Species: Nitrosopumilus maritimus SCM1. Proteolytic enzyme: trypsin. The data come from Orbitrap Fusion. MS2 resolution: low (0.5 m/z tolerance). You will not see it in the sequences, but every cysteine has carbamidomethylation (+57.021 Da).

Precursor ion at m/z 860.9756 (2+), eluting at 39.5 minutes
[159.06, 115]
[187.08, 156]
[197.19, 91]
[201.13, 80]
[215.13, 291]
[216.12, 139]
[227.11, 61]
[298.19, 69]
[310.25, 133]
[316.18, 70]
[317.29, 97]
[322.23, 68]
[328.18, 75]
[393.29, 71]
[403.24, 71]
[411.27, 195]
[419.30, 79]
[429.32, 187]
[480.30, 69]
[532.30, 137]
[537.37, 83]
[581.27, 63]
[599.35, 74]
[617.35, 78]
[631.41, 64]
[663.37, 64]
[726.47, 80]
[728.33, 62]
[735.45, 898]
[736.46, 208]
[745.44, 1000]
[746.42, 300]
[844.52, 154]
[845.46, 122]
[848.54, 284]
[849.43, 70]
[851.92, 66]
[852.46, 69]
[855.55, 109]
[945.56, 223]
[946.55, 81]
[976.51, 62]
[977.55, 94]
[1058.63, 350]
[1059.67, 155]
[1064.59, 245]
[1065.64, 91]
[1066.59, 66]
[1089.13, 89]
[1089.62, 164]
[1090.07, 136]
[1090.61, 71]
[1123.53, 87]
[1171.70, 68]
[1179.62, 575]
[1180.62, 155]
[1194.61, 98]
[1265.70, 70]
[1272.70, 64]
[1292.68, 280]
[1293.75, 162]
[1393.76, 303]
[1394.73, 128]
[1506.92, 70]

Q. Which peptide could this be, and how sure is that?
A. ITITLDSEIPTGYGLK (confidence 0.99)

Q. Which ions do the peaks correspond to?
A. a2+ = 187.08 | b2-H2O+ = 197.19 | b2+ = 215.13 | b3-H2O+ = 310.25 | y3+ = 317.29 | b3+ = 328.18 | b4-H2O+ = 411.27 | b4+ = 429.32 | y4+ = 480.30 | y5+ = 537.37 | b7-H2O+ = 726.47 | y7+ = 735.45 | y7+ iso1 = 736.46 | y8+ = 848.54 | y8+ iso1 = 849.43 | precursor-H2O++ = 851.92 | b8-H2O+ = 855.55 | y9+ = 977.55 | y10+ = 1064.59 | y11+ = 1179.62 | y11+ iso1 = 1180.62 | y12+ = 1292.68 | y12+ iso1 = 1293.75 | y13+ = 1393.76 | y13+ iso1 = 1394.73 | y14+ = 1506.92

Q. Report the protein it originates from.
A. Shikimate kinase (aroK, A9A232), residues 76 to 91.